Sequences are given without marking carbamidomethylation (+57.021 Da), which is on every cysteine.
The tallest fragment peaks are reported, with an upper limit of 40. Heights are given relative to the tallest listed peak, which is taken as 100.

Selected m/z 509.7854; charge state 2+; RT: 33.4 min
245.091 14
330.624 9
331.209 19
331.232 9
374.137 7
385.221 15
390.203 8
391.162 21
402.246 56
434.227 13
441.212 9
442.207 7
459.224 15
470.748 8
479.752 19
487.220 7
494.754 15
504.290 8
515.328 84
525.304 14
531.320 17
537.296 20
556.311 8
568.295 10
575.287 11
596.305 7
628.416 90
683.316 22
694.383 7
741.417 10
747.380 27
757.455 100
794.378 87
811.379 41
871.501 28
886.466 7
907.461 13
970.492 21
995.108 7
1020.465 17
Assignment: FNELIAGVR 99%
Modified residues: none; Molecular formula: C46H75N13O13; Backbone bonds with an ion: 6 of 8; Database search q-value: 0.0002; Protein match: AcrB-family cation/multidrug efflux pump (CCNA_02809, A0A0H3CBK5); Protein positions: 697-705; Organism: Caulobacter vibrioides; Precursor neutral mass: 1017.556 Da
What each peak is: 757.455 y7, 628.416 y6, 515.328 y5, 402.246 y4, 871.501 y8, 391.162 b3, 331.209 y3, 385.221 y4-NH3, 245.091 b2-NH3, 374.137 b3-NH3, 487.220 b4-NH3

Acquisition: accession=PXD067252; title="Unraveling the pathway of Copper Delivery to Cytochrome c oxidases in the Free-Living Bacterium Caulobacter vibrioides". The sample was sourced from Caulobacter vibrioides NA1000. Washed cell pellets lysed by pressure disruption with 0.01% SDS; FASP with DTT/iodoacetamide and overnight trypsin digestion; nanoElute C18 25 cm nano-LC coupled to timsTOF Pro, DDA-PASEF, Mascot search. Sample details: strain: NA1000; material: whole cells. The protease here was trypsin. Instrument of acquisition: timsTOF Pro.